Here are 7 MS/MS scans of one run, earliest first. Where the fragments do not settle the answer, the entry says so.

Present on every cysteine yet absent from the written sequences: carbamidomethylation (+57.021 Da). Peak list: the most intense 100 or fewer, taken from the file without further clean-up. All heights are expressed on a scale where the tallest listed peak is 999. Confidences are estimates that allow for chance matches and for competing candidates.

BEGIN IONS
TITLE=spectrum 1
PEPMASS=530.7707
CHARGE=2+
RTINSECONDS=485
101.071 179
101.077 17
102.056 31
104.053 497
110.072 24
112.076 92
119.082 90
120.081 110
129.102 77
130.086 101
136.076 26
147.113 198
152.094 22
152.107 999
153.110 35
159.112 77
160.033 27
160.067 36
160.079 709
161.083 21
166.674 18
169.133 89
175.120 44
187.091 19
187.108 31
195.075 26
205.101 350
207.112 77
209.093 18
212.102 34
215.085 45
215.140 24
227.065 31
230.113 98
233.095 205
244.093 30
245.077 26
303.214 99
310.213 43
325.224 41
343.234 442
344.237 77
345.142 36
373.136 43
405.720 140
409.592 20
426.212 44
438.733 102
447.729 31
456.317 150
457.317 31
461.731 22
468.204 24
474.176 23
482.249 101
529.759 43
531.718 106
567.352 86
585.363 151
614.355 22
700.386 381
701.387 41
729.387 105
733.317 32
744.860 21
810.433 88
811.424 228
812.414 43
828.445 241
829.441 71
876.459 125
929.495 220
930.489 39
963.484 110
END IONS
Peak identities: 101.071 immonium Q; 102.056 immonium E; 104.053 immonium M; 129.102 y1-H2O; 130.086 y1-NH3; 147.113 y1; 205.101 a2; 212.102 int TQ-H2O; 215.085 b2-H2O; 227.065 int DE-H2O; 230.113 int TQ; 233.095 b2; 244.093 int QD; 245.077 int DE; 310.213 int LK[Crotonyl]; 325.224 y2-H2O; 343.234 y2; 344.237 y2 iso1; 345.142 int TQD; 373.136 int QDE; 405.720 y6-H2O++; 456.317 y3; 457.317 y3 iso1; 567.352 y4-H2O; 585.363 y4; 700.386 y5; 701.387 y5 iso1; 810.433 y6-H2O; 811.424 y6-NH3; 828.445 y6; 829.441 y6 iso1; 929.495 y7
ID: MTQDELK[Crotonyl]K - 0.99
Modifications: crotonylation on K7 | Formula: C45H77N11O16S | Error: -0.2 ppm | Intensity explained: 54% | Residues whose order the peaks leave open: none

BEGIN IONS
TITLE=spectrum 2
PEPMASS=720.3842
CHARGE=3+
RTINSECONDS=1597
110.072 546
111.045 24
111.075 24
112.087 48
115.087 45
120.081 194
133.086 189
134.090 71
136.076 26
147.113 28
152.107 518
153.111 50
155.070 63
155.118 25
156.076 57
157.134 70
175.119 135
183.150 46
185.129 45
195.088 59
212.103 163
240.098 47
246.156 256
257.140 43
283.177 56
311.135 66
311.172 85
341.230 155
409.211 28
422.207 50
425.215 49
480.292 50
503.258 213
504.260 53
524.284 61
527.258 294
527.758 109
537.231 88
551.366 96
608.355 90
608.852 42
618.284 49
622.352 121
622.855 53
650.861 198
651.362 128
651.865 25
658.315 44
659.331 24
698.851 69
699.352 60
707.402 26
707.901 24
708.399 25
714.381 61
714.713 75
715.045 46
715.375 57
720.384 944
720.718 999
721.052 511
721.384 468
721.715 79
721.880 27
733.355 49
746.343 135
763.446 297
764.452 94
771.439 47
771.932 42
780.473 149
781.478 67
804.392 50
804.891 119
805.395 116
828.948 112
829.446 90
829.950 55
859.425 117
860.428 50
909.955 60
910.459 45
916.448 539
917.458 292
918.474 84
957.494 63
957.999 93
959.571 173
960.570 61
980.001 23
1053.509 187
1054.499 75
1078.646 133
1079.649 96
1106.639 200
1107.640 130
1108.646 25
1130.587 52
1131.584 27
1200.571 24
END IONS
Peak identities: 110.072 immonium H; 111.075 immonium H iso1; 112.087 immonium R-NH3; 120.081 immonium F; 157.134 a2; 175.119 y1; 185.129 b2; 195.088 int HG; 246.156 y2; 341.230 b3; 409.211 int PDK[Crotonyl]; 480.292 b8++; 503.258 y4; 504.260 y4 iso1; 527.258 y9++; 527.758 y9++ iso1; 551.366 b5; 618.284 y5; 622.352 b10++; 622.855 b10++ iso1; 650.861 b11++; 651.362 b11++ iso1; 651.865 b11++ iso2; 698.851 y11++; 699.352 y11++ iso1; 707.402 b12++; 707.901 b12++ iso1; 708.399 b12++ iso2; 714.381 parent-H2O+++; 714.713 parent-H2O+++ iso1; 715.045 parent-H2O+++ iso2; 715.375 parent-H2O+++ iso3; 720.384 parent+++; 720.718 parent+++ iso1; 721.052 parent+++ iso2; 721.384 parent+++ iso3; 746.343 y6; 763.446 b7; 764.452 b7 iso1; 771.439 b13++; 804.891 y13++; 805.395 y13++ iso1; 828.948 b14++; 829.446 b14++ iso1; 829.950 b14++ iso2; 859.425 y7; 860.428 y7 iso1; 909.955 y15++; 910.459 y15++ iso1; 916.448 y8; 917.458 y8 iso1; 957.494 b16++; 957.999 b16++ iso1; 959.571 b8; 960.570 b8 iso1; 1053.509 y9; 1078.646 a9; 1079.649 a9 iso1; 1106.639 b9; 1107.640 b9 iso1; 1108.646 b9 iso2; 1200.571 y10
ID: ALRPLPDK[Crotonyl]FHGLQDQEAR - 0.99
Modifications: crotonylation on K8 | Formula: C96H151N29O28 | Error: +1.1 ppm | Intensity explained: 78% | Residues whose order the peaks leave open: A1-L2, P4-L5, P6-D7, Q15-E16

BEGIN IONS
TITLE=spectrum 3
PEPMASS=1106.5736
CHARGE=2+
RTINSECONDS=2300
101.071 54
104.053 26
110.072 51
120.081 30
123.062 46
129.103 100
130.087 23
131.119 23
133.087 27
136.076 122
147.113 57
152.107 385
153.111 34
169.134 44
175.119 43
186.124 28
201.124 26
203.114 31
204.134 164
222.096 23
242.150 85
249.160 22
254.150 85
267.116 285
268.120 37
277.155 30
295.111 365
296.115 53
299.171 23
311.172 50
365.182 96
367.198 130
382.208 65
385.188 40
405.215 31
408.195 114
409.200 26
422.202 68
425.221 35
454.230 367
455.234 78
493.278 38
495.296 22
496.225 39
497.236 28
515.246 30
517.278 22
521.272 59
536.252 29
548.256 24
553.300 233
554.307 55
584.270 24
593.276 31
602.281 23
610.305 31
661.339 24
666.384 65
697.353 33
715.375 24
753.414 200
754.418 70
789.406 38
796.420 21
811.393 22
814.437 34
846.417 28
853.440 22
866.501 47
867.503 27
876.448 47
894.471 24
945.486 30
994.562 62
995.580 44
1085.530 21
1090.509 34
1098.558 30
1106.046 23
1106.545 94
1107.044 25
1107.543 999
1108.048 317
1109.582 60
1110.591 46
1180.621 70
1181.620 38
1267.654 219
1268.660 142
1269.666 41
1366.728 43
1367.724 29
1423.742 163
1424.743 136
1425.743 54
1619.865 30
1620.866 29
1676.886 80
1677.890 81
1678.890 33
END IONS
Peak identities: 101.071 immonium Q; 104.053 immonium M; 129.103 y1-H2O; 130.087 y1-NH3; 136.076 immonium Y; 147.113 y1; 186.124 y2-H2O; 201.124 int IS; 204.134 y2; 242.150 int LQ; 249.160 int YL-CO; 254.150 int GK[Crotonyl]; 267.116 a2; 268.120 a2 iso1; 277.155 int YL; 295.111 b2; 296.115 b2 iso1; 299.171 int LQG; 311.172 int GK[Crotonyl]G; 367.198 y3; 382.208 int QGK[Crotonyl]; 405.215 int YLQ; 408.195 b3; 409.200 b3 iso1; 454.230 y4; 455.234 y4 iso1; 495.296 int LQGK[Crotonyl]; 536.252 b4; 553.300 y5; 554.307 y5 iso1; 593.276 b5; 666.384 y6; 753.414 y7; 754.418 y7 iso1; 846.417 b7; 866.501 y8; 867.503 y8 iso1; 945.486 b8; 994.562 y9; 1109.582 y10; 1110.591 y10 iso1; 1180.621 y11; 1181.620 y11 iso1; 1267.654 y12; 1268.660 y12 iso1; 1269.666 y12 iso2; 1366.728 y13; 1367.724 y13 iso1; 1423.742 y14; 1424.743 y14 iso1; 1425.743 y14 iso2; 1619.865 y15; 1620.866 y15 iso1; 1676.886 y16; 1677.890 y16 iso1; 1678.890 y16 iso2
ID: MYLQGK[Crotonyl]GVSADQISIVSYGK - 0.99
Modifications: crotonylation on K6 | Formula: C99H158N24O31S | Error: +3.7 ppm | Intensity explained: 59% | Residues whose order the peaks leave open: M1-Y2

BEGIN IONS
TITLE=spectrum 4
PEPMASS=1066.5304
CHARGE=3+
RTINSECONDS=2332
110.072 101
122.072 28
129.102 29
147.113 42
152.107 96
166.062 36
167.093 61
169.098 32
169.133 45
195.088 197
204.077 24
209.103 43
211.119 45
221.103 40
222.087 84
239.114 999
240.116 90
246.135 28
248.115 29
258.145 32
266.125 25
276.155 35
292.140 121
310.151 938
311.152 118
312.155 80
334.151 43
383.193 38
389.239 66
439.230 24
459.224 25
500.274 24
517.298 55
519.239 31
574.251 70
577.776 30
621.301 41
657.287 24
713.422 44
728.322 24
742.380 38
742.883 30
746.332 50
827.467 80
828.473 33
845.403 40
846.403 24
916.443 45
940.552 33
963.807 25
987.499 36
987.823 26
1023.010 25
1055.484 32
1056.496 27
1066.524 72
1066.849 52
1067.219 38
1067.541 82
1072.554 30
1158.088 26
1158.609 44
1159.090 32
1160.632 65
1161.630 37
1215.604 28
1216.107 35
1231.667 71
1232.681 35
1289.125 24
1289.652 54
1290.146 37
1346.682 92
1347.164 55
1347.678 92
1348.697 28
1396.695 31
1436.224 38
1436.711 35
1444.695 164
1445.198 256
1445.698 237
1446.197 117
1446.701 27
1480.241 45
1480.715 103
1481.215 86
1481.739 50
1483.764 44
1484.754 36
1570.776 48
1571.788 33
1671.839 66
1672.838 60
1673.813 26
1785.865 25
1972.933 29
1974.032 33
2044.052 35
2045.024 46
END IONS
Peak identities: 110.072 immonium H; 129.102 y1-H2O; 147.113 y1; 169.098 int AP; 209.103 int HA; 211.119 a2; 221.103 b2-H2O; 239.114 b2; 240.116 b2 iso1; 258.145 y2-H2O; 276.155 y2; 292.140 b3-H2O; 310.151 b3; 311.152 b3 iso1; 312.155 int PVD; 383.193 int APVD; 389.239 y3; 439.230 int NK[Crotonyl]Q; 459.224 int PVDF; 500.274 y4-NH3; 517.298 y4; 519.239 b10-H2O++; 574.251 int PVDFD; 577.776 b11++; 621.301 b6; 713.422 y5; 742.380 y12++; 742.883 y12++ iso1; 827.467 y6; 828.473 y6 iso1; 940.552 y7; 1055.484 b10; 1056.496 b10 iso1; 1066.524 parent+++; 1066.849 parent+++ iso1; 1158.088 y21++; 1160.632 y9; 1161.630 y9 iso1; 1215.604 y22++; 1216.107 y22++ iso1; 1231.667 y10; 1232.681 y10 iso1; 1289.125 y23++; 1346.682 y11; 1347.678 y11 iso1; 1436.224 y26-NH3++; 1444.695 y26++; 1445.198 y26++ iso1; 1445.698 y26++ iso2; 1446.197 y26++ iso3; 1480.241 y27++; 1483.764 y12; 1570.776 y13; 1571.788 y13 iso1; 1671.839 y14; 1672.838 y14 iso1; 2044.052 y18
ID: THAPVDFDTAVASTITSHDAGYINK[Crotonyl]QLEK - 0.99
Modifications: crotonylation on K25 | Formula: C141H217N37O48 | Error: +0.5 ppm | Intensity explained: 73% | Residues whose order the peaks leave open: T1-H2, P4-D6, T9-A10, A12-I15, G21-Y22

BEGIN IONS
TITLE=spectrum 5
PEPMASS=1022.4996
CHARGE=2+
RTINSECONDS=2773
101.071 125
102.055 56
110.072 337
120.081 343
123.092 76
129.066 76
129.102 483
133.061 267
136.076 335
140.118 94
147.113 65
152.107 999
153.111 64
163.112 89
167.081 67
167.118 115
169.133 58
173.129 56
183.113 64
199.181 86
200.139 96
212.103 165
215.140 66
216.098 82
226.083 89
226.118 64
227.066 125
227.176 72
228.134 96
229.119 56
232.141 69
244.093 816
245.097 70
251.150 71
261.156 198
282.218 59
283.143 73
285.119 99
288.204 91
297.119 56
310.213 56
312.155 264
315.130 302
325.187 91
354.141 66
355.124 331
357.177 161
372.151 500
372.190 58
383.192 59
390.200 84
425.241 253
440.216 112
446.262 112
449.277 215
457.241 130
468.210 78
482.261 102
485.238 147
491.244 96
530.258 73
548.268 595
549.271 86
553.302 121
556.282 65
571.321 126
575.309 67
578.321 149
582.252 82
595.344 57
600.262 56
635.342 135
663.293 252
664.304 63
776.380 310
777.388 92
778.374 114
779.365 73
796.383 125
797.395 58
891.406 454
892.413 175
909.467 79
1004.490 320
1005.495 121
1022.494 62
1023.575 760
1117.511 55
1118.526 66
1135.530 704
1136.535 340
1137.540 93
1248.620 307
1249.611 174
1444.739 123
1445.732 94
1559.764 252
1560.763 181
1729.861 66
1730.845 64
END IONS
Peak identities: 101.071 immonium Q; 102.055 immonium E; 129.066 int AG; 129.102 y1-H2O; 147.113 y1; 216.098 a2; 226.083 b2-H2O; 227.066 b2-NH3; 229.119 int ID; 244.093 b2; 245.097 b2 iso1; 261.156 y2; 282.218 int K[Crotonyl]I-CO; 297.119 b3-H2O; 310.213 int K[Crotonyl]I; 312.155 int DK[Crotonyl]; 315.130 b3; 354.141 b4-H2O; 355.124 b4-NH3; 357.177 int AGID; 372.151 b4; 372.190 y3-H2O; 390.200 y3; 425.241 int IDK[Crotonyl]; 457.241 a5; 468.210 b5-NH3; 482.261 int GIDK[Crotonyl]; 485.238 b5; 491.244 y4; 530.258 y5-H2O; 548.268 y5; 549.271 y5 iso1; 556.282 int DK[Crotonyl]IM; 582.252 b6-H2O; 600.262 b6; 663.293 y6; 776.380 y7; 777.388 y7 iso1; 778.374 b7-H2O; 796.383 b7; 891.406 y8; 892.413 y8 iso1; 909.467 b8; 1004.490 y9; 1005.495 y9 iso1; 1022.494 parent++; 1117.511 y10-H2O; 1135.530 y10; 1136.535 y10 iso1; 1137.540 y10 iso2; 1248.620 y11; 1444.739 y12; 1445.732 y12 iso1; 1559.764 y13; 1560.763 y13 iso1; 1729.861 y15
ID: DQAGIDK[Crotonyl]IMIDLDGTENK - 0.99
Modifications: crotonylation on K7 | Formula: C86H142N22O33S | Error: +0.8 ppm | Intensity explained: 61% | Residues whose order the peaks leave open: D1-Q2

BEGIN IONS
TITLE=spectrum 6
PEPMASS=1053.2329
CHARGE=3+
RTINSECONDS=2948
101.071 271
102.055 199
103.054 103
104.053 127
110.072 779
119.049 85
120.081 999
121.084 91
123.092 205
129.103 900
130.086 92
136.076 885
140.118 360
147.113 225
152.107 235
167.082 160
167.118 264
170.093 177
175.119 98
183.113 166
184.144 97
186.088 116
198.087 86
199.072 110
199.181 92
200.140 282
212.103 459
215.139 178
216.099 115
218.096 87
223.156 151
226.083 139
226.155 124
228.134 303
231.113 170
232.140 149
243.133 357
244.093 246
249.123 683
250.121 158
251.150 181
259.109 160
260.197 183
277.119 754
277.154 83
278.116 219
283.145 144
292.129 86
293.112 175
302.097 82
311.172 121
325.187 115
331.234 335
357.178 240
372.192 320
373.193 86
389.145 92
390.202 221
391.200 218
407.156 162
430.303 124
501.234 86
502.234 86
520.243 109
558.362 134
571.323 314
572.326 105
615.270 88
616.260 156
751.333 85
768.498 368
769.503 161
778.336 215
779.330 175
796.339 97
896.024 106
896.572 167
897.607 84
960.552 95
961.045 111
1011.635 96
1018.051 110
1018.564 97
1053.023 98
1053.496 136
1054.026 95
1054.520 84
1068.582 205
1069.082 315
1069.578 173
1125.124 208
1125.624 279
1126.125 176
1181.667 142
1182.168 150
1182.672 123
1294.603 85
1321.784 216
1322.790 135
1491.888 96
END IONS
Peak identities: 102.055 a1; 120.081 immonium F; 121.084 immonium F iso1; 129.103 y1-H2O; 130.086 y1-NH3; 136.076 immonium Y; 147.113 y1; 228.134 int GAV; 249.123 a2; 259.109 b2-H2O; 260.197 y2; 277.119 b2; 302.097 int DEG; 331.234 y3; 357.178 int LEN; 372.192 b3-H2O; 373.193 b3-H2O iso1; 389.145 int ENY-H2O; 390.202 b3; 391.200 int NYL; 407.156 int ENY; 430.303 y4; 501.234 b4-H2O; 520.243 int LENY; 558.362 y6; 616.260 b5-NH3; 768.498 y8; 769.503 y8 iso1; 778.336 b6-H2O; 896.024 y17++; 960.552 y18++; 961.045 y18++ iso1; 1018.051 y19++; 1068.582 y20++; 1069.082 y20++ iso1; 1069.578 y20++ iso2; 1125.124 y21++; 1125.624 y21++ iso1; 1126.125 y21++ iso2; 1181.667 y22++; 1182.168 y22++ iso1; 1182.672 y22++ iso2; 1321.784 y12; 1322.790 y12 iso1; 1491.888 y14
ID: EFLENYLLTDEGLEAVNK[Crotonyl]DKPLGAVALK - 0.65 or EFLENYLLTDEGLEAVNKDK[Crotonyl]PLGAVALK - 0.20
These differ only in where the modification sits.

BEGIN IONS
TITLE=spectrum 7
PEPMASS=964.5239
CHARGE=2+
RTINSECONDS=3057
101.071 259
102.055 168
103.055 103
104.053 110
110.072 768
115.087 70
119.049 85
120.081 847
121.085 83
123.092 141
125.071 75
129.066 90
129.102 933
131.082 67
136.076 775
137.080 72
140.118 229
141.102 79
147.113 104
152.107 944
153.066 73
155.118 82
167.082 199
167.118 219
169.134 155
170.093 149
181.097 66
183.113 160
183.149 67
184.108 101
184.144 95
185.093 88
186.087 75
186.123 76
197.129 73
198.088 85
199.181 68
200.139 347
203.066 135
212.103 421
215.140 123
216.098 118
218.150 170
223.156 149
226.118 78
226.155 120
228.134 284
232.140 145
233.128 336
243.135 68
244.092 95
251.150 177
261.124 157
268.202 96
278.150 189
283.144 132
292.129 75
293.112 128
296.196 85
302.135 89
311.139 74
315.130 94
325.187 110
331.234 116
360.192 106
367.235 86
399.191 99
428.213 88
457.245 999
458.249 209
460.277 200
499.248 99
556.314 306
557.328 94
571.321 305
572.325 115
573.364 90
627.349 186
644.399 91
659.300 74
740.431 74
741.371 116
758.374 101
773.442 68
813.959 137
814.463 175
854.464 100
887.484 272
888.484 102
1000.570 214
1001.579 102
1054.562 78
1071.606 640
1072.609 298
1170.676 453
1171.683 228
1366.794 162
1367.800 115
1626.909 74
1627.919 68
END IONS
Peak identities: 102.055 immonium E; 129.102 y1-H2O; 136.076 immonium Y; 137.080 immonium Y iso1; 147.113 y1; 200.139 y2-H2O; 203.066 b2; 218.150 y2; 302.135 b3; 315.130 int NEA; 331.234 y3; 360.192 int VPY; 367.235 int K[Crotonyl]VA; 399.191 b4; 428.213 int AINE; 457.245 int PYK[Crotonyl]; 458.249 int PYK[Crotonyl] iso1; 460.277 y4; 556.314 int VPYK[Crotonyl]; 573.364 y5; 627.349 int PYK[Crotonyl]VA; 644.399 y6; 740.431 int PYK[Crotonyl]VAI; 758.374 b6; 773.442 y7; 813.959 y14++; 814.463 y14++ iso1; 887.484 y8; 888.484 y8 iso1; 1000.570 y9; 1001.579 y9 iso1; 1071.606 y10; 1072.609 y10 iso1; 1170.676 y11; 1171.683 y11 iso1; 1366.794 y12; 1367.800 y12 iso1; 1626.909 y14; 1627.919 y14 iso1
ID: SDVPYK[Crotonyl]VAINEAIELAK - 0.99
Modifications: crotonylation on K6 | Formula: C88H142N20O28 | Error: +1.6 ppm | Intensity explained: 47% | Residues whose order the peaks leave open: S1-D2

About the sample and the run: Sample origin: Escherichia coli. The study asks whether lysine crotonylation occurs in Escherichia coli and how the crotonyltransferase YjgM affects polymyxin resistance through crotonylation of PmrA. Crotonylated peptides were enriched from whole-cell protein digests and analysed by LC-MS/MS. Only one wild-type run is deposited here. The digestion used trypsin. Measured on Q Exactive (HCD).